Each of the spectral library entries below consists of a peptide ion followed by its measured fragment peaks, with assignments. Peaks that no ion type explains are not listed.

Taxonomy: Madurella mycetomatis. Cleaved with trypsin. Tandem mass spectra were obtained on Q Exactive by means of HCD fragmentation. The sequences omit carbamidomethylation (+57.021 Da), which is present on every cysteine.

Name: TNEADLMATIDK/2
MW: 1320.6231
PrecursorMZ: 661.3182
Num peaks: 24
147.113 36 y1
188.103 10 a2
198.087 15 b2-H2O
199.071 29 b2-NH3
216.098 100 b2
262.140 64 y2
286.122 19 MAT-H2O internal
298.104 15 EAD-H2O internal
300.156 37 ADL internal
304.134 13 MAT internal
316.115 19 EAD internal
328.113 41 b3-NH3
330.166 11 TID internal
345.138 25 b3
360.160 19 DLM internal
375.225 33 y3
399.151 18 b4-NH3
401.204 14 ATID internal
476.274 43 y4
547.309 47 y5
678.346 41 y6
791.436 23 y7
906.459 38 y8
977.499 22 y9
Reliability: 99%